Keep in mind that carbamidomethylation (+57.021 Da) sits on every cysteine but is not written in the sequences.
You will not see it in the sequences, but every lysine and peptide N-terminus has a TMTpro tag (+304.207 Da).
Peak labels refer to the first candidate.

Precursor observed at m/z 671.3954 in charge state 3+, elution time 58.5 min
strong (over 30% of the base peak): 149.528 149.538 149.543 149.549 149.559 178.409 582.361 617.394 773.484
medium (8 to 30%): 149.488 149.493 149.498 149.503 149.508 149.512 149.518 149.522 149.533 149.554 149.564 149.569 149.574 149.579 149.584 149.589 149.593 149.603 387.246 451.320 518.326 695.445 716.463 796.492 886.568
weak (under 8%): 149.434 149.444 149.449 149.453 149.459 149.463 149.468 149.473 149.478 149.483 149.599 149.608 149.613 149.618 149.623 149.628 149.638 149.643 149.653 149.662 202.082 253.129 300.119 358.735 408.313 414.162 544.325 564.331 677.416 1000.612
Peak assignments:
y1 +K 451.320
y2 +M 582.361
y3 +I 695.445
y4 +T 796.492
b3 +AAA 518.326
b4 +V 617.394
b5 +V 716.463
b6 +G 773.484
b7 +I 886.568
b8 +N 1000.612
Likeliest peptide: AAAVVGINSETIMK
Confidence in the match: 99%
Mods: only the fixed ones | Formula: C76[13C]14H156N18[15N]4O26S | Calculated mass: 2011.1633 Da | Intensity explained: 25% | Bond coverage: 10 of 13 | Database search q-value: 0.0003 | Neutral mass: 2011.164 Da | Order not shown by the fragments: A1-A3, S9-E10

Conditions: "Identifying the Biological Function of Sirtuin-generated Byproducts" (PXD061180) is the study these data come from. The origin of the sample is Homo sapiens. Sample details: strain: HCT116; material: cell lysate; extract: soluble fraction after 48-58 °C heat gradient; multiplexed treatments: water control, O-acetyl-ADP-ribose, ADP-ribose, nicotinamide, NAD, AMP (1 mM each). Enzymatic digestion was performed using trypsin. For these measurements the instrument was Orbitrap Fusion Lumos and fragmentation was done by HCD.